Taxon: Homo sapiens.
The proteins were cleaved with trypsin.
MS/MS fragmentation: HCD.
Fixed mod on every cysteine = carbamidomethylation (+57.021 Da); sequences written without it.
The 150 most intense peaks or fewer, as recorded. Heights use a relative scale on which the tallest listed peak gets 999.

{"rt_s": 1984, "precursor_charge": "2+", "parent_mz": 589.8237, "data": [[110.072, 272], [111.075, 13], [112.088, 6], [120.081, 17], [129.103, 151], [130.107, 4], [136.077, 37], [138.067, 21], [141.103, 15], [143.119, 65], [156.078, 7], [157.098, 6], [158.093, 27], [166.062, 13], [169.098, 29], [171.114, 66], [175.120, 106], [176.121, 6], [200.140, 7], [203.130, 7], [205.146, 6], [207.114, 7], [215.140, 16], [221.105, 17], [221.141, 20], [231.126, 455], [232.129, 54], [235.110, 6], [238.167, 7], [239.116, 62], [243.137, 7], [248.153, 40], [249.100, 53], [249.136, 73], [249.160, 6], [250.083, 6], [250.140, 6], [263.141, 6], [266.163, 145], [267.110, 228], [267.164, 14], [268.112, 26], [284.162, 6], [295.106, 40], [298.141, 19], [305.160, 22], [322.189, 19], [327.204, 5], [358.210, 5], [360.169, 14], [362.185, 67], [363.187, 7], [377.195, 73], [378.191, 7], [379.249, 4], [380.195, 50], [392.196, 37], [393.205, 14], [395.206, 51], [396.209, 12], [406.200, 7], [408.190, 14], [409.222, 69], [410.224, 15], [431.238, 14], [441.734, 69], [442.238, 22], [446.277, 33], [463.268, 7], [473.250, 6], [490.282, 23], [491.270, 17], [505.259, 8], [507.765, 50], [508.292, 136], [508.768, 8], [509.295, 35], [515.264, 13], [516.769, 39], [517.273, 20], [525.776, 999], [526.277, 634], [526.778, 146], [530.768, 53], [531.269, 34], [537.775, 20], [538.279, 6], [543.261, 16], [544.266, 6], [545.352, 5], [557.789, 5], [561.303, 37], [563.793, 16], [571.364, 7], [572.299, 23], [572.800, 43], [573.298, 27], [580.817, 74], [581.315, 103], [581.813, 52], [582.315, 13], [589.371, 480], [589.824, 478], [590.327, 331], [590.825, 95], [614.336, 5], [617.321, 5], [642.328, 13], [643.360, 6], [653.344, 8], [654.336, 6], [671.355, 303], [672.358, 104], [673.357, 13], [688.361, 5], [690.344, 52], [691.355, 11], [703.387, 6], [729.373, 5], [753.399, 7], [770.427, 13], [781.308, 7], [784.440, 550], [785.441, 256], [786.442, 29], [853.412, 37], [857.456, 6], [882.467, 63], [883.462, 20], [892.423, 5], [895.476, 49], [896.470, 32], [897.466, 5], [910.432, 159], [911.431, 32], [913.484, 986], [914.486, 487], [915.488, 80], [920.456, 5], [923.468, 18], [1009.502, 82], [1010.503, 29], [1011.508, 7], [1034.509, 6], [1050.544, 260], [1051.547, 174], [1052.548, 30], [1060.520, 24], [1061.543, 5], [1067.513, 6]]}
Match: KHELYVSFR, 0.99
Elemental formula: C55H83N15O14 | Theoretical neutral mass: 1177.6244 Da | Precursor error: +7.2 ppm | Bond coverage: 8 of 8 | Observed mass: 1177.633 Da | Residues the ladder does not order: none
Annotation:
ion	m/z
y1	175.120
y2	322.189
y3	409.222
y6	784.440
y7	913.484
y8	1050.544
y8(2+)	525.776
b2	266.163
b3	395.206
b4	508.292
b5	671.355
b6	770.427
b7	857.456
y1-NH3	158.093
y2-NH3	305.160
y3-NH3	392.196
y7-H2O	895.476
y8-H2O(2+)	516.769
b2-H2O	248.153
b2-NH3	249.136
b3-H2O	377.195
b4-H2O	490.282
b4-NH3	491.270
b5-H2O	653.344
b6-NH3	753.399
a2	238.167
a5	643.360
parent-H2O(2+)	580.817
parent-NH3(2+)	581.315
parent(2+)	589.824
internal SF-CO	207.114
internal EL-CO	215.140
internal SF	235.110
internal HE-CO	239.116
internal EL	243.137
internal HE-H2O	249.100
internal YV	263.141
internal HE	267.110
internal HEL-H2O	362.185
internal HEL	380.195
internal ELY	406.200
internal HELY	543.261
immonium H	110.072
immonium R-NH3	112.088
immonium F	120.081
immonium Y	136.077
immonium H+i	111.075
y1+i	176.121
b2-NH3+i	250.140
b2+i	267.164
internal HE+i	268.112
internal HEL-H2O+i	363.187
b3+i	396.209
y3+i	410.224
b4+i	509.295
y8-H2O(2+)+i	517.273
y8(2+)+i	526.277
y8(2+)+2i	526.778
internal HELY+i	544.266
parent-NH3(2+)+i	581.813
parent-NH3(2+)+2i	582.315
parent(2+)+i	590.327
parent(2+)+2i	590.825
b5+i	672.358
b5+2i	673.357
y6+i	785.441
y6+2i	786.442
y7+i	914.486
y7+2i	915.488
y8+i	1051.547
y8+2i	1052.548